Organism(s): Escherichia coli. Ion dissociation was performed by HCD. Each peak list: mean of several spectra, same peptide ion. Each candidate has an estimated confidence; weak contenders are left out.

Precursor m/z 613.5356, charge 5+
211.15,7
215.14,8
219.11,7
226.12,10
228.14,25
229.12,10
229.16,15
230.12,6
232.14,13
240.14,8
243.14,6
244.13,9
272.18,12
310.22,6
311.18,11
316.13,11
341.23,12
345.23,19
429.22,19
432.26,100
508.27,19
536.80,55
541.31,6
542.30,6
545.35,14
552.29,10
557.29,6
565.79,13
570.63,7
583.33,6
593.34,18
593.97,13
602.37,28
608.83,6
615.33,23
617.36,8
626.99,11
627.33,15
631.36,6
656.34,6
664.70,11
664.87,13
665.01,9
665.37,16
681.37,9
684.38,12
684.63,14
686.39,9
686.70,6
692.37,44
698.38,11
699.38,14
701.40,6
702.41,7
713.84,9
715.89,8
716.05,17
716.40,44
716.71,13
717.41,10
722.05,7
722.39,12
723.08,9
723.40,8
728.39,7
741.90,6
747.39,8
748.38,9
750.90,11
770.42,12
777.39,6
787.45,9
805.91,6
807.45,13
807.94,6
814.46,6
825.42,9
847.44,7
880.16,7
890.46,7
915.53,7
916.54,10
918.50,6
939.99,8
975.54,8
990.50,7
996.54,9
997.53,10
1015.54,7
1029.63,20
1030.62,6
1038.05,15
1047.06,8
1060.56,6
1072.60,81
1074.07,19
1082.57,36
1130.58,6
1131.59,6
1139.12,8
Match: KWRPQTFADVVGQEHVLTALANGLSLGR (confident)
Modifications: none
Molecular formula: C137H219N41O39
Calculated monoisotopic mass: 3062.6414 Da
From protein: DNA polymerase III subunit tau (dnaX, P06710)
Residues: 9-36
Species: Escherichia coli
Peak labels:
m/z 432.26: y4+
m/z 536.80: y11++
m/z 1082.57: b19++
m/z 602.37: y6+
m/z 615.33: b10++
m/z 345.23: y3+
m/z 1074.07: b19-NH3++
m/z 508.27: b8++
m/z 593.34: y12++
m/z 665.37: b11++ M+1
m/z 1038.05: b18-H2O++
m/z 627.33: b16+++ M+1
m/z 699.38: y7-NH3+
m/z 545.35: y5+
m/z 565.79: b9++
m/z 232.14: y2+
m/z 664.87: b11++
m/z 593.97: b15+++
m/z 770.42: y8-NH3+
m/z 722.39: b19+++ M+1
m/z 626.99: b16+++
m/z 698.38: b18+++
m/z 664.70: b17+++
m/z 997.53: b8-H2O+
m/z 226.12: internal PQ
m/z 996.54: b17++
m/z 787.45: y8+
m/z 215.14: internal LT
m/z 1047.06: b18++
m/z 1139.12: b20++
m/z 939.99: b16++
m/z 890.46: b15++
m/z 702.41: y14-H2O++
m/z 219.11: internal FA
m/z 722.05: b19+++
m/z 1015.54: b8+
m/z 230.12: internal QT
m/z 557.29: b9-NH3++
m/z 1131.59: b9+ M+1
m/z 656.34: b11-NH3++
m/z 1130.58: b9+